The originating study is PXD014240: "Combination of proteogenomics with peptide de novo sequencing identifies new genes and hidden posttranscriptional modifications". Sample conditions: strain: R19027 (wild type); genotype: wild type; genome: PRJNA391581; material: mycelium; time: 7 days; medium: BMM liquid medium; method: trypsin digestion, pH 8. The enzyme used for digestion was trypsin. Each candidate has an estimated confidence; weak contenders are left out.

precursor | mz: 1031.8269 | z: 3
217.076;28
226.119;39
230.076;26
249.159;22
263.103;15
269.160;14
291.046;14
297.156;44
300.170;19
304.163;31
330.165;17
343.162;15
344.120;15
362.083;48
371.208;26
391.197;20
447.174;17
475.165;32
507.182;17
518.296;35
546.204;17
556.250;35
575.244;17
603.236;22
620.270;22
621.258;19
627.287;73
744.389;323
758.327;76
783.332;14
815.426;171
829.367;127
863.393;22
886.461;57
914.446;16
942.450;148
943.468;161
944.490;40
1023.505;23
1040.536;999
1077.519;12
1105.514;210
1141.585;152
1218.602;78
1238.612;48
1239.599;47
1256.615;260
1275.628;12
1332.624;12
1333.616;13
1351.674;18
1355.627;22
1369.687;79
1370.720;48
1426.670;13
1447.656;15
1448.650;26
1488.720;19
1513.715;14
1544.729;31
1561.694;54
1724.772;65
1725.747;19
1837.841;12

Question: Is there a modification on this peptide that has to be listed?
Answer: No modifications to list.

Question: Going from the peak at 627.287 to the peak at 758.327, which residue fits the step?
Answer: The match is methionine (M): gap 131.040, residue mass 131.040.

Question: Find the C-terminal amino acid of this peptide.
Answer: Arginine (R).

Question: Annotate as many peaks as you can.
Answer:
y2 +ER	304.163
y4 +TI	518.296
y6 +PE	744.389
y7 +A	815.426
y8 +A	886.461
y10 +PG	1040.536
y11 +T	1141.585
y12 +D	1256.615
y13 +L	1369.687
b2 +DF	263.103
b5 +VGH	556.250
b6 +A	627.287
b7 +M	758.327
b8 +A	829.367
b9 +L	942.450
b10 +Y	1105.514
b11 +L	1218.602
b12 +N	1332.624
b13 +D	1447.656
b14 +N	1561.694
b15 +Y	1724.772
b16 +L	1837.841
y10-17	1023.505
y12-18	1238.612
y12-17	1239.599
y13-18	1351.674
a10	1077.519
PGA internal	226.119
ND internal	230.076
PGAA internal	297.156
LDT internal	330.165
LND internal	343.162
NDN internal	344.120
YLN internal	391.197
NDNY internal	507.182
b12+i	1333.616
b13+i	1448.650

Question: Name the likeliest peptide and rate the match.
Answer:
1. DFVGHAMALYLNDNYLDTPGAAPETIER (confidence 99%)

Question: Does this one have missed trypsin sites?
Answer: Zero missed sites.